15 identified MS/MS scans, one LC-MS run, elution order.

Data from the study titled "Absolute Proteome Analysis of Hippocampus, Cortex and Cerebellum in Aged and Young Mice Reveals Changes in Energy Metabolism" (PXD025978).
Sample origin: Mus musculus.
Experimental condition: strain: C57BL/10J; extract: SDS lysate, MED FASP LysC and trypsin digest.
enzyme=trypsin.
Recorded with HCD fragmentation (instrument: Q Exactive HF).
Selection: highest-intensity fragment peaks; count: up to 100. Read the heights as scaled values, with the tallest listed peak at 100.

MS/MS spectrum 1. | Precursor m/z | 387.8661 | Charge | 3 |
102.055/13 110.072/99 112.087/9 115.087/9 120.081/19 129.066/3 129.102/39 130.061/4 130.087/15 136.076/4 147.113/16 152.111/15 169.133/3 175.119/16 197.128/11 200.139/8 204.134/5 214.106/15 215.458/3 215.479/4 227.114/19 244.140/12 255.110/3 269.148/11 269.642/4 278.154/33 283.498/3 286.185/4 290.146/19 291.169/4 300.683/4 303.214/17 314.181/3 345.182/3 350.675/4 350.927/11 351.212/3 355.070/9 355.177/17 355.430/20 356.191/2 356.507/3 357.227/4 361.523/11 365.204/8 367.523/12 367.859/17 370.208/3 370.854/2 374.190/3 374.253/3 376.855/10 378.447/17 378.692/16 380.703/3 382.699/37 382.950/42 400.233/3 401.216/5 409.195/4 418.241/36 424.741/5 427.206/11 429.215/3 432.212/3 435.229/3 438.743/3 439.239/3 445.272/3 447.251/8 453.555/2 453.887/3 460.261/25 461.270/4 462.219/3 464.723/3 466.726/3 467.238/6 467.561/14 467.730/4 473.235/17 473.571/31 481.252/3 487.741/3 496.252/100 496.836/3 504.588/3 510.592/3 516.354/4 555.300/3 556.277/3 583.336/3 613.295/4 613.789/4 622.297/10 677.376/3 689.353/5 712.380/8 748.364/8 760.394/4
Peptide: NLSSAGEEARK - highly likely
Explained intensity: 16%
From protein: Plakophilin-4 (Pkp4, Q68FH0)
Measured neutral mass: 1160.576 Da
Fragment matches:
102.055	immonium E
112.087	immonium R-NH3
129.102	y1-H2O
130.087	y1-NH3
147.113	y1
152.111	y2(2+)
200.139	a2
286.185	y2-NH3
303.214	y2
345.182	y6(2+)
357.227	y3-NH3
374.253	y3
380.703	y7(2+)
467.730	y9(2+)
473.235	b5
689.353	y6
760.394	y7

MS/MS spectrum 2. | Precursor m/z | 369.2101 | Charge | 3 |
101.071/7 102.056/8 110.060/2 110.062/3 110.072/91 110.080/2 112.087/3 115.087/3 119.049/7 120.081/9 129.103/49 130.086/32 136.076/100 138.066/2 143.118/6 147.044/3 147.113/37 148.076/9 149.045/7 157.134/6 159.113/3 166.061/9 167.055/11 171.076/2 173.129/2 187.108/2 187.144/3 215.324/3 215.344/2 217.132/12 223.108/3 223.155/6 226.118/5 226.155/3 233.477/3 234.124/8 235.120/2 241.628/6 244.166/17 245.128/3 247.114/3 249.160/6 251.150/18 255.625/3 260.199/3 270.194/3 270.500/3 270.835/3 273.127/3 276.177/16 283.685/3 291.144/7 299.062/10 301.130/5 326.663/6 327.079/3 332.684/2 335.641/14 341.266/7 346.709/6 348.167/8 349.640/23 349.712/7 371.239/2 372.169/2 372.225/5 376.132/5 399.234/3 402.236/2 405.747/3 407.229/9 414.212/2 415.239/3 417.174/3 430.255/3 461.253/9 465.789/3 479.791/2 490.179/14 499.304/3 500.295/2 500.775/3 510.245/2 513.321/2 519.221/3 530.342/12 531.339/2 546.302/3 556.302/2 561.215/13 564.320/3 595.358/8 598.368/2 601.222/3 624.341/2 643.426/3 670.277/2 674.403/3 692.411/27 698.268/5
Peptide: YLHPPTHLK - almost certain
Explained intensity: 45%
From protein: Muscleblind-like protein 2 (Mbnl2, Q8C181)
Measured neutral mass: 1104.608 Da
Fragment matches:
110.072	immonium H
129.103	y1-H2O
130.086	y1-NH3
136.076	immonium Y
147.113	y1
249.160	a2
260.199	y2
346.709	y6(2+)
414.212	b3
415.239	y7(2+)
546.302	PPTHL internal
595.358	y5
674.403	y6-H2O
692.411	y6

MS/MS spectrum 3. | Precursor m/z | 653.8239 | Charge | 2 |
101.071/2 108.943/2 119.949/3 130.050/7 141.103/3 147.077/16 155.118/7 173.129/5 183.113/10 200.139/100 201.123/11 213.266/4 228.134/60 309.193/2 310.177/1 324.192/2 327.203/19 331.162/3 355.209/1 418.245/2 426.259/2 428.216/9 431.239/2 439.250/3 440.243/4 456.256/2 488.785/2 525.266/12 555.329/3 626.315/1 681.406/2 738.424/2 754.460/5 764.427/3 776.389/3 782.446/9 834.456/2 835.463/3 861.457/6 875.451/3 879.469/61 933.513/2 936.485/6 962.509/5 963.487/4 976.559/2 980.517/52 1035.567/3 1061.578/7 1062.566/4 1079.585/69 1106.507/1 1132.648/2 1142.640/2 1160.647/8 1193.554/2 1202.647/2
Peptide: ISCQVNSAVEEK - highly likely
Explained intensity: 7%
From protein: Anillin (Anln, Q8K298)
Measured neutral mass: 1305.633 Da
Fragment matches:
101.071	immonium Q
173.129	a2
183.113	b2-H2O
201.123	b2
776.389	y7
875.451	y8
1106.507	y10
1193.554	y11

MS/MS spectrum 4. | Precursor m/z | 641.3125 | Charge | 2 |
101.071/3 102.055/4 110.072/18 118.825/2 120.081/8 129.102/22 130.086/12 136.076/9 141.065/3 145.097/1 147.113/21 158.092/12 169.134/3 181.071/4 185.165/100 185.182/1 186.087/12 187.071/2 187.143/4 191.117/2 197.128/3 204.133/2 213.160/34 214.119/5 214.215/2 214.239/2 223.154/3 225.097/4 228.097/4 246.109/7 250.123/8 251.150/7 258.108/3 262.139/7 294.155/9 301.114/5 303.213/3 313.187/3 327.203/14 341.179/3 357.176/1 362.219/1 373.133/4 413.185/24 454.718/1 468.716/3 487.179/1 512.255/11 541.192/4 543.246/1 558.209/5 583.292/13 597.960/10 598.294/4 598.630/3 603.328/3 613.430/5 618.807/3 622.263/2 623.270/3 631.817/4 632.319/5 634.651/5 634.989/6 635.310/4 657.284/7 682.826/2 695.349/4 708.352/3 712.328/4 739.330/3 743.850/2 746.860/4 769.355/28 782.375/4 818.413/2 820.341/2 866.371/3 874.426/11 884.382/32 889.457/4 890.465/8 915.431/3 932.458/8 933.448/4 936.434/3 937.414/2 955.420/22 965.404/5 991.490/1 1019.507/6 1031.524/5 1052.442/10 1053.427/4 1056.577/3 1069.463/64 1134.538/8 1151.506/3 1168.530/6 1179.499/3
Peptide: LVNADGEAVYCK - almost certain
Explained intensity: 63%
From protein: Catalase (Cat, P24270)
Measured neutral mass: 1280.610 Da
Fragment matches:
102.055	immonium E
129.102	y1-H2O
130.086	y1-NH3
136.076	immonium Y
147.113	y1
158.092	NA-CO internal
185.165	a2
186.087	NA internal
187.071	AD internal
213.160	b2
214.119	VN internal
250.123	y2
258.108	GEA internal
301.114	NAD internal
327.203	b3
357.176	GEAV internal
373.133	ADGE internal
413.185	y3
512.255	y4
583.292	y5
712.328	y6
769.355	y7
866.371	y8-H2O
884.382	y8
937.414	y9-H2O
955.420	y9
1052.442	y10-NH3
1069.463	y10
1151.506	y11-NH3
1168.530	y11

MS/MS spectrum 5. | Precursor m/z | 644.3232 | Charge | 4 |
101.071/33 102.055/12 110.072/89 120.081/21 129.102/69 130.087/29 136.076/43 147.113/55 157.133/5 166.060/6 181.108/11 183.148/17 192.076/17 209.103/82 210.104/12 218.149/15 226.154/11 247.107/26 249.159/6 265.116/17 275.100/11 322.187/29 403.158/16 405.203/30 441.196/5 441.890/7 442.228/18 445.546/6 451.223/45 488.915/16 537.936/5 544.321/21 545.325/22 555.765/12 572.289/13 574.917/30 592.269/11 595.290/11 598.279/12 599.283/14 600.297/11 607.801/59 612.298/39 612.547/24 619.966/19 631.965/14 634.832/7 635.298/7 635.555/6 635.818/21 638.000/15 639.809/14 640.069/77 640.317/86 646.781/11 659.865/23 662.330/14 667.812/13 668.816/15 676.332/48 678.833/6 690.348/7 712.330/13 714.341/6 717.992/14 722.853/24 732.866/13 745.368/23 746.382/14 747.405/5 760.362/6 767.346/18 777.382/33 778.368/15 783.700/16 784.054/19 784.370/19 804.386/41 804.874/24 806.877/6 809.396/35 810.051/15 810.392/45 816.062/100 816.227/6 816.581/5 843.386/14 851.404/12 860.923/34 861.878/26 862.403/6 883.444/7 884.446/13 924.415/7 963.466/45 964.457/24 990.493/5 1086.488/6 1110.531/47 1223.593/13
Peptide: KPDQGRAVSTCAHLFWSGRNTDK - almost certain
Explained intensity: 52%
From protein: Vacuolar protein sorting-associated protein 35 (Vps35, Q9EQH3)
Measured neutral mass: 2573.264 Da
Fragment matches:
101.071	immonium Q
110.072	immonium H
120.081	immonium F
129.102	y1-H2O
130.087	y1-NH3
147.113	y1
226.154	b2
322.187	AHL internal
451.223	b13(3+)
488.915	b14(3+)
537.936	b15(3+)
555.765	y9(2+)
572.289	b11(2+)
599.283	b12-NH3(2+)
607.801	b12(2+)
612.298	y22(4+)
612.547	y22(4+) 13C
639.809	parent-H2O(4+)
640.069	parent-NH3(4+)
640.317	parent-NH3(4+) 13C
667.812	b13-NH3(2+)
676.332	b13(2+)
690.348	y6
732.866	b14(2+)
745.368	y20(3+)
760.362	y7-NH3
777.382	y7
783.700	y21(3+)
809.396	y14-H2O(2+)
810.051	b22(3+)
816.062	y22(3+)
963.466	y8
1110.531	y9
1223.593	y10

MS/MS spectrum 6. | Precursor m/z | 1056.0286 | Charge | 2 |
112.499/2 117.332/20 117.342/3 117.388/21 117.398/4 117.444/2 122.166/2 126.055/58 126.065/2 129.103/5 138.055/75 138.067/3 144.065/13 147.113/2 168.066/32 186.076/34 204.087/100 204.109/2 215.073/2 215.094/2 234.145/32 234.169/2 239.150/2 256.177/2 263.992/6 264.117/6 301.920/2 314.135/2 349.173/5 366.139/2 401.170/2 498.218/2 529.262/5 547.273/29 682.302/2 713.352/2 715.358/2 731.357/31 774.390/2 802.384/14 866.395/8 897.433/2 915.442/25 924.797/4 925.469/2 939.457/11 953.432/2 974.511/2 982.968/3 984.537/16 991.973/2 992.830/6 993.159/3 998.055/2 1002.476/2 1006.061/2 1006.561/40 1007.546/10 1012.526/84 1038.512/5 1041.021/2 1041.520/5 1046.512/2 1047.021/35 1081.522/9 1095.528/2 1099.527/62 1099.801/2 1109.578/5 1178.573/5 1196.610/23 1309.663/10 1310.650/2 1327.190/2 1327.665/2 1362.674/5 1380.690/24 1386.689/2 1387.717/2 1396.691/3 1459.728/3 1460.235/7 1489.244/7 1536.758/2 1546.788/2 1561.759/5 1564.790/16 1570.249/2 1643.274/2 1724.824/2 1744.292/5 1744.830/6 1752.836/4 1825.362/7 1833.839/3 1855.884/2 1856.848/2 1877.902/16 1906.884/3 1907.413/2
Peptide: VRMGPSSSPIPSPSPSPTDSK - almost certain
Explained intensity: 45%
From protein: Protein kinase C gamma type (Prkcg, P63318)
Measured neutral mass: 2110.043 Da
Fragment matches:
129.103	y1-H2O
147.113	y1
234.145	y2
239.150	b2-NH3
256.177	b2
314.135	PTD internal
349.173	y3
401.170	SPTD internal
498.218	PSPTD internal
529.262	y5-H2O
547.273	y5
713.352	y7-H2O
715.358	b7
731.357	y7
774.390	a8
802.384	b8
897.433	y9-H2O
915.442	y9
939.457	b19(2+)
982.968	b20(2+)
1002.476	y10
1012.526	b10
1047.021	parent-H2O(2+)
1081.522	y11-H2O
1099.527	y11
1109.578	b11
1196.610	b12
1309.663	y13
1362.674	b14-H2O
1380.690	b14
1396.691	y14
1459.728	b15-H2O
1564.790	b16
1724.824	y18
1855.884	y19
1877.902	b19

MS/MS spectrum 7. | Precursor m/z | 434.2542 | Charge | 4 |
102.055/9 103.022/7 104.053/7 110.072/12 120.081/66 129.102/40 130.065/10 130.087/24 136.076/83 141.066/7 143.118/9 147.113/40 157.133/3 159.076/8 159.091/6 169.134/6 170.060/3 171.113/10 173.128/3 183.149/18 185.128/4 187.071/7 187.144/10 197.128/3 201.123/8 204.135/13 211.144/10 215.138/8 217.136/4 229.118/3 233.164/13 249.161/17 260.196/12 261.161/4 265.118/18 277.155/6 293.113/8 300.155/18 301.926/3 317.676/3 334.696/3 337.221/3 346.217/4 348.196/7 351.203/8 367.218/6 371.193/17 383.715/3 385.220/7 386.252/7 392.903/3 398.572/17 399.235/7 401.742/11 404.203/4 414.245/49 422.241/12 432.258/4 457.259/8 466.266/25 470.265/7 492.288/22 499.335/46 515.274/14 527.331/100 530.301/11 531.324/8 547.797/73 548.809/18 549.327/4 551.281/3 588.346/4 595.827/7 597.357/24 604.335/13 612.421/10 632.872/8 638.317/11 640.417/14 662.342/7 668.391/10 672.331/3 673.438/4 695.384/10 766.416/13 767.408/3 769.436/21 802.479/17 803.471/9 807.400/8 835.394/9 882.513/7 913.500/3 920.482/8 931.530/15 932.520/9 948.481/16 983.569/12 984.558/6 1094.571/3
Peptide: ADLAVAPLTITHVREK - almost certain
Explained intensity: 28%
From protein: Glutamate receptor ionotropic, kainate 3 (Grik3, B1AS29)
Measured neutral mass: 1732.988 Da
Fragment matches:
102.055	immonium E
110.072	immonium H
129.102	y1-H2O
130.087	y1-NH3
147.113	y1
159.076	a2
187.071	b2
300.155	b3
334.696	y5(2+)
371.193	b4
385.220	y6(2+)
398.572	y10(3+)
414.245	y3-H2O
432.258	y3
470.265	b5
492.288	y8(2+)
531.324	y4
588.346	y10-H2O(2+)
597.357	y10(2+)
632.872	y11(2+)
668.391	y5
769.436	y6
882.513	y7
983.569	y8
Likely interfering peptide: RISGLIYEETRGVLK/4 at m/z 434.25, with y2 260.196, b5 527.331, b6 640.417, y6 673.438, y7 802.479, b8 932.520

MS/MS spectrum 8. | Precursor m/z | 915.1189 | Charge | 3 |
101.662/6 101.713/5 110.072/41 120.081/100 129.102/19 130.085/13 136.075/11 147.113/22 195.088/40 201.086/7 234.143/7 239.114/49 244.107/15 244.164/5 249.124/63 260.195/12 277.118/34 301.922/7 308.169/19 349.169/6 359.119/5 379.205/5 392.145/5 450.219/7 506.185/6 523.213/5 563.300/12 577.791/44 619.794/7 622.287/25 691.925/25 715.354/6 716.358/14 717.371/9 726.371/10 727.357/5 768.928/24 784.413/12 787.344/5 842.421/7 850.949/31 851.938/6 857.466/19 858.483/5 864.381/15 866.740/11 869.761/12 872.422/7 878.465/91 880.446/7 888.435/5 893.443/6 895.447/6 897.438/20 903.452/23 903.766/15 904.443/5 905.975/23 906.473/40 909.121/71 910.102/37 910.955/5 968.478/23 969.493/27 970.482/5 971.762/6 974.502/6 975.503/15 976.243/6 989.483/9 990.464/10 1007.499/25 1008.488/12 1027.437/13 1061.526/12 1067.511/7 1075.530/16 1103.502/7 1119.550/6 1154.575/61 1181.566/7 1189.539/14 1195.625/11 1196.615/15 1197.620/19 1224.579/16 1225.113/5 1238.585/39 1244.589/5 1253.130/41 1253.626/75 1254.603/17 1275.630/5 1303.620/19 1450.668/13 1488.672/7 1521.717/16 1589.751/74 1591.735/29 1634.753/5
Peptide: HTGPNSPDTANDGFVRLRGLPFGCSK - highly likely
Explained intensity: 29%
Measured neutral mass: 2742.335 Da
Fragment matches:
110.072	immonium H
120.081	immonium F
129.102	y1-H2O
130.085	y1-NH3
147.113	y1
234.143	y2
239.114	b2
768.928	y14(2+)
909.121	parent-H2O(3+)
968.478	b18(2+)
969.493	y18(2+)
1075.530	y20(2+)
1244.589	y24-NH3(2+)
1253.130	y24(2+)
1253.626	y24(2+) 13C
1303.620	y25(2+)

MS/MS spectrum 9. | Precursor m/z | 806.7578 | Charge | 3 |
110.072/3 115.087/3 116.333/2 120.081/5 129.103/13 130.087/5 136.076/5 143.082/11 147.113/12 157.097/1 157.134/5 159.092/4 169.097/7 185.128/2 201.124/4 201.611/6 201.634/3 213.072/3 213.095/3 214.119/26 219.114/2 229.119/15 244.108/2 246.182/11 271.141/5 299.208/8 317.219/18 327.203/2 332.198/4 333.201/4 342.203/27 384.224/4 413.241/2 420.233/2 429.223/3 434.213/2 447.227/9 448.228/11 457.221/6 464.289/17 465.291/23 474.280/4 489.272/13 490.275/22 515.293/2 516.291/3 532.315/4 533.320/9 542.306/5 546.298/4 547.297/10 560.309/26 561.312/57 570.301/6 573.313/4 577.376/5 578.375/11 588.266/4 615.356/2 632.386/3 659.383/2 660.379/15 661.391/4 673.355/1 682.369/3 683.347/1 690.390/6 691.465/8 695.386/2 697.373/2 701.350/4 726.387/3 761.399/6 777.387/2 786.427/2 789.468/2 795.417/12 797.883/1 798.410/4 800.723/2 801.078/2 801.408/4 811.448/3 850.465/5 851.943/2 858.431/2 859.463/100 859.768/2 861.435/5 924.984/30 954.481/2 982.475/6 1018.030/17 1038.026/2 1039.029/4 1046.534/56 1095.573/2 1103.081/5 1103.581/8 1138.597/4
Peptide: AAAIGWMPVASGPMPAPPRQERK - almost certain
Explained intensity: 43%
From protein: A-type voltage-gated potassium channel KCND2 (Kcnd2, Q9Z0V2)
Measured neutral mass: 2417.252 Da
Fragment matches:
115.087	a2
129.103	y1-H2O
130.087	y1-NH3
143.082	b2
147.113	y1
157.134	AI-CO internal
159.092	immonium W
169.097	PA internal
185.128	AI internal
214.119	b3
244.108	GW internal
299.208	a4
327.203	b4
384.224	b5
542.306	y4-H2O
570.301	b6
673.355	y12-H2O(2+)
682.369	y12(2+)
701.350	b7
761.399	y14(2+)
801.078	parent-NH3(3+)
801.408	parent-NH3(3+) 13C
850.465	y16-H2O(2+)
859.463	y16(2+)
924.984	y17(2+)
1018.030	y18(2+)
1038.026	y19-NH3(2+)
1046.534	y19(2+)
1103.081	y20(2+)
1103.581	y20(2+) 13C
1138.597	y21(2+)

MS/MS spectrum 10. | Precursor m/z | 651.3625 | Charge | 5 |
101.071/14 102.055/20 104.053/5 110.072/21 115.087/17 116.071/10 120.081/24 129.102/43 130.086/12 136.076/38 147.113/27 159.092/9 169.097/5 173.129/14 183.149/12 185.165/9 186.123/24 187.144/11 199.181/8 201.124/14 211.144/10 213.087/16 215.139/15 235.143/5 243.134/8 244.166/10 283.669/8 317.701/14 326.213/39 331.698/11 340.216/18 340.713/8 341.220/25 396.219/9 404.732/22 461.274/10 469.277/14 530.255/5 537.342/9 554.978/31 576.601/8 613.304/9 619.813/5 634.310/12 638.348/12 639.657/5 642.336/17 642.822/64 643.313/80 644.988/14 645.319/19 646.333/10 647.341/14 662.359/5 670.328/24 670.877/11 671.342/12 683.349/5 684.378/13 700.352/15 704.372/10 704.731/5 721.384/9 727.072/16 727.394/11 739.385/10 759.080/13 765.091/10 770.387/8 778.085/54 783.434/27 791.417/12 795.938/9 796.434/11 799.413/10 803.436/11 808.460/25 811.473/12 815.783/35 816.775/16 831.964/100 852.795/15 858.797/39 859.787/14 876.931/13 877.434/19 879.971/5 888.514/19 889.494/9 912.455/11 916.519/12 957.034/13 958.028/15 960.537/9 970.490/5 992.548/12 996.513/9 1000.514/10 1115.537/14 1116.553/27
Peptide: KKPDPLEIGYQAHLPPESLSQLVSRQPPK - almost certain
Explained intensity: 49%
From protein: Protein bassoon (Bsn, O88737)
Measured neutral mass: 3251.776 Da
Fragment matches:
101.071	immonium Q
102.055	immonium E
110.072	immonium H
129.102	b2(2+)
130.086	y1-NH3
136.076	immonium Y
147.113	y1
173.129	SL-CO internal
183.149	PL-CO internal
201.124	SL internal
211.144	PL internal
213.087	PD internal
215.139	LE-CO internal
235.143	b4(2+)
243.134	LE internal
244.166	y2
283.669	b5(2+)
331.698	b6-NH3(2+)
340.216	b6(2+)
341.220	y3
396.219	b7-NH3(2+)
404.732	b7(2+)
461.274	b8(2+)
469.277	b4
554.978	y15(3+)
662.359	b12-NH3(2+)
704.731	y19(3+)
739.385	b13(2+)
759.080	y20(3+)
778.085	y21(3+)
783.434	y14(2+)
795.938	b14(2+)
796.434	b14(2+) 13C
808.460	b7
811.473	y7
815.783	y22(3+)
831.964	y15(2+)
858.797	y23(3+)
888.514	y16(2+)
957.034	y17(2+)
992.548	y18(2+)

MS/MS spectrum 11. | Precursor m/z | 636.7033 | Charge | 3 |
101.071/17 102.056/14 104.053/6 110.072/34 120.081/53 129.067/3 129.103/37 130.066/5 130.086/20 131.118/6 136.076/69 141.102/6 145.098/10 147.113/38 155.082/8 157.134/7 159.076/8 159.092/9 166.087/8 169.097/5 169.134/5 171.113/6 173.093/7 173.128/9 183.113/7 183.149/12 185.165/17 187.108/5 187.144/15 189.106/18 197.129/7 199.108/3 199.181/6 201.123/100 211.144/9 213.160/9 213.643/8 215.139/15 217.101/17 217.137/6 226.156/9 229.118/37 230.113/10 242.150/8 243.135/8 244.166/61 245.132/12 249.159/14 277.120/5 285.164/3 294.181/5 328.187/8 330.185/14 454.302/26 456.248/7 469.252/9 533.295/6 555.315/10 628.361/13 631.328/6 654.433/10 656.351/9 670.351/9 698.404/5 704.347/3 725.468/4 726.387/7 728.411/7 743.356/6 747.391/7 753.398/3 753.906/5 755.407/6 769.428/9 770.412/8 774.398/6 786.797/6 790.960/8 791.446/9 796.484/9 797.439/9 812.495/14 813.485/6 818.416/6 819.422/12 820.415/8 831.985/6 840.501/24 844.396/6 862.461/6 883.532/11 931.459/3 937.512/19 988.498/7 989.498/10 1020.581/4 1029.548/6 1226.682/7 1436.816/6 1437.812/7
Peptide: DIVARLQTQASATVPIPK - almost certain
Explained intensity: 35%
From protein: Vigilin (Hdlbp, Q8VDJ3)
Measured neutral mass: 1907.088 Da
Fragment matches:
101.071	immonium Q
129.103	y1-H2O
130.086	y1-NH3
147.113	y1
201.123	a2
226.156	y2-H2O
229.118	b2
230.113	ASA internal
244.166	y2
328.187	b3
454.302	y4
790.960	y15(2+)
812.495	y8
831.985	y16-NH3(2+)
840.501	y16(2+)
883.532	y9

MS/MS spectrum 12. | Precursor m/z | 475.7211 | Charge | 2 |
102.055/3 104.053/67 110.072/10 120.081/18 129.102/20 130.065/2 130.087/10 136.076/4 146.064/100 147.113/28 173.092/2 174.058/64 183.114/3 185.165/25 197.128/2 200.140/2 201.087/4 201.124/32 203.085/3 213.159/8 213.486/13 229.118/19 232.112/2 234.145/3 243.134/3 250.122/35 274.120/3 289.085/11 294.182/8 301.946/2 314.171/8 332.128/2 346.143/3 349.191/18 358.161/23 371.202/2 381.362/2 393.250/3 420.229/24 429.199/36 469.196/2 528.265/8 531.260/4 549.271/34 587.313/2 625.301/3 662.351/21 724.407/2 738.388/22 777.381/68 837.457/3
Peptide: (+42.01)-MDLEAVCK - almost certain
Explained intensity: 80%
From protein: Phosphoacetylglucosamine mutase (Pgm3, Q9CYR6)
Measured neutral mass: 949.428 Da
Fragment matches:
102.055	immonium E
104.053	immonium M
129.102	y1-H2O
130.087	y1-NH3
146.064	a1
147.113	y1
173.092	EA-CO internal
174.058	b1
201.087	EA internal
201.124	DL-CO internal
203.085	VC internal
229.118	DL internal
232.112	y2-H2O
243.134	LE internal
250.122	y2
274.120	AVC internal
289.085	b2
314.171	LEA internal
349.191	y3
358.161	DLE internal
420.229	y4
429.199	DLEA internal
531.260	y5-H2O
549.271	y5
662.351	y6
777.381	y7

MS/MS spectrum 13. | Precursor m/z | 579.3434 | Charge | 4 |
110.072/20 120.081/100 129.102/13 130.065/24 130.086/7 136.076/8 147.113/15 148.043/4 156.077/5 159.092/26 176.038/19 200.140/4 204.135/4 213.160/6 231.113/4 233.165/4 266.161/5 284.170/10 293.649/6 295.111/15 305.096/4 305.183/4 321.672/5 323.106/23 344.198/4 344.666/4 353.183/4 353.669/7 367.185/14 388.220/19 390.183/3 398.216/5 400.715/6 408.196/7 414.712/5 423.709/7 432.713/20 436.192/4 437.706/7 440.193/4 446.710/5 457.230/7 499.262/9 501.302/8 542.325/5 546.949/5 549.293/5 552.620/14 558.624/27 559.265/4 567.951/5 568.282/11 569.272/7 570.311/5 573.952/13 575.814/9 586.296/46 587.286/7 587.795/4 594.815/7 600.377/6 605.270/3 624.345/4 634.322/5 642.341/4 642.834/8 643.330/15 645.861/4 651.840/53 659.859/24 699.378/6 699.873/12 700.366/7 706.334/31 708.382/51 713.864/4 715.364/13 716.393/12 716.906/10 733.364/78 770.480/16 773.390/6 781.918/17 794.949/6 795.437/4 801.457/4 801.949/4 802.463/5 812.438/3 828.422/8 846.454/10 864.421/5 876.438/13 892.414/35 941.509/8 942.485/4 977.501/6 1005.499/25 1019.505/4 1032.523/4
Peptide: KPRVVPEGTEGPALLGLVLPSGK - highly likely
Explained intensity: 12%
From protein: Erythrocyte membrane protein band 4.1 like 1 (Epb41l1, E9PV14)
Measured neutral mass: 2313.344 Da
Fragment matches:
129.102	y1-H2O
130.086	y1-NH3
147.113	y1
204.135	y2
388.220	y4
501.302	y5
575.814	b11(2+)
600.377	y6
624.345	b12(2+)
659.859	b13(2+)
716.393	b14(2+)
770.480	y8
801.457	b16(2+)

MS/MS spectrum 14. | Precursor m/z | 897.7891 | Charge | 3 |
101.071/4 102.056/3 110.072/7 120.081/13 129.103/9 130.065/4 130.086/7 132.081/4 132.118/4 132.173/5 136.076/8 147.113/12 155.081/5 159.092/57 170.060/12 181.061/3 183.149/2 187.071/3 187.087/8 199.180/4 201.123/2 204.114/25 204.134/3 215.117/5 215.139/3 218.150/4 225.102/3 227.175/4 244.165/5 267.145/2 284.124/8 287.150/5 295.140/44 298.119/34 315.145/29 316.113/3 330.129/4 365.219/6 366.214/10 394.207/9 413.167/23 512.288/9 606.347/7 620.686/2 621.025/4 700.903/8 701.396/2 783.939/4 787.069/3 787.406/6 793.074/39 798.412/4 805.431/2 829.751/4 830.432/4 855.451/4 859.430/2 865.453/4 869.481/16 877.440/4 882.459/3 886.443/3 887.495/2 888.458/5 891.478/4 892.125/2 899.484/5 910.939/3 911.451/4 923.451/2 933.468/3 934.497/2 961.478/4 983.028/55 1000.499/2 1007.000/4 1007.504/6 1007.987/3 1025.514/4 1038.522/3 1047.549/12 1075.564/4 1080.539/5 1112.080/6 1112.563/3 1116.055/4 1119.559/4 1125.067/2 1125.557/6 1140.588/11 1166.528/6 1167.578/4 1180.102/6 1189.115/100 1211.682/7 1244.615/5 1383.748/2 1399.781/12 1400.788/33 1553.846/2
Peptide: WQPGEEPAGSVVQDSRLETIFFAK - almost certain
Explained intensity: 56%
From protein: Ubiquitin carboxyl-terminal hydrolase isozyme L5 (Uchl5, Q9WUP7)
Measured neutral mass: 2690.345 Da
Fragment matches:
101.071	immonium Q
102.056	immonium E
120.081	immonium F
129.103	y1-H2O
130.086	y1-NH3
147.113	y1
155.081	PG internal
159.092	immonium W
187.071	GE internal
201.123	y2-NH3
215.139	TI internal
218.150	y2
284.124	PGE internal
287.150	a2
298.119	b2-NH3
315.145	b2
316.113	GEE internal
365.219	y3
413.167	PGEE internal
512.288	y4
606.347	y10(2+)
793.074	y22(3+)
855.451	y7
892.125	parent-NH3(3+)
934.497	y17(2+)
983.028	y18(2+)
1047.549	y19(2+)
1112.080	y20(2+)
1140.588	y21(2+)
1180.102	y22-H2O(2+)
1189.115	y22(2+)
1211.682	y10
1244.615	y23-NH3(2+)
1553.846	y13

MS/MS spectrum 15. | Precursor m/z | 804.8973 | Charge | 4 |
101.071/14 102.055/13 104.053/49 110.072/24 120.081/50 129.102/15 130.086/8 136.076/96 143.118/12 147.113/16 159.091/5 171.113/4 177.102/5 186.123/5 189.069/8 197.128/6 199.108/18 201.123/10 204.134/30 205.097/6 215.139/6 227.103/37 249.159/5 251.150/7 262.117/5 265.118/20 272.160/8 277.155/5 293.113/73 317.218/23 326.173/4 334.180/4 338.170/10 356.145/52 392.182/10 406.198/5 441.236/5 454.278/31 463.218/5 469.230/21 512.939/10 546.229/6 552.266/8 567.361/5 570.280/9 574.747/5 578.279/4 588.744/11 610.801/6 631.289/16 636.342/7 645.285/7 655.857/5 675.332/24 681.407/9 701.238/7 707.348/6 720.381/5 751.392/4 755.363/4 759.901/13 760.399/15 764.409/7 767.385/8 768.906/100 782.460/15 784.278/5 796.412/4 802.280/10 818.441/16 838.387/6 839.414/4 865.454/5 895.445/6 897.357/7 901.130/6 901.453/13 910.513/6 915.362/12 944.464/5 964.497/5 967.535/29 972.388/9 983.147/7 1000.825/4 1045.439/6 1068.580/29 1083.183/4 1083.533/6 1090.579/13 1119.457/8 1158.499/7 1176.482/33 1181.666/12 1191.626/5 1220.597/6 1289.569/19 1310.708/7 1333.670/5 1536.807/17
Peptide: MGEDMHTIGFGIYEVPEELTGQTNIHLGK - highly likely
Explained intensity: 82%
Measured neutral mass: 3215.560 Da
Fragment matches:
101.071	immonium Q
102.055	immonium E
104.053	immonium M
110.072	immonium H
120.081	immonium F
129.102	y1-H2O
130.086	y1-NH3
136.076	immonium Y
143.118	IG-CO internal
147.113	y1
171.113	IG internal
177.102	GF-CO internal
186.123	y2-H2O
189.069	b2
197.128	VP internal
199.108	PE-CO internal
204.134	y2
205.097	GF internal
215.139	TI internal
227.103	PE internal
249.159	IY-CO internal
251.150	IH internal
262.117	GFG internal
265.118	YE-CO internal
272.160	TIG internal
277.155	IY internal
293.113	YE internal
317.218	y3
326.173	EVP internal
356.145	PEE internal
392.182	YEV internal
406.198	IYE internal
454.278	y4
463.218	GIYE internal
469.230	PEEL internal
512.939	y14(3+)
567.361	y5
570.280	PEELT internal
588.744	b11(2+)
645.285	b12(2+)
655.857	y12(2+)
681.407	y6
701.238	b6
720.381	y13(2+)
759.901	y14-H2O(2+)
760.399	y14-NH3(2+)
768.906	y14(2+)
782.460	y7
784.278	b7-H2O
802.280	b7
818.441	y15(2+)
897.357	b8-H2O
910.513	y8
915.362	b8
964.497	y17(2+)
967.535	y9
972.388	b9
1068.580	y10
1119.457	b10
1176.482	b11
1181.666	y11
1289.569	b12
1310.708	y12
1536.807	y14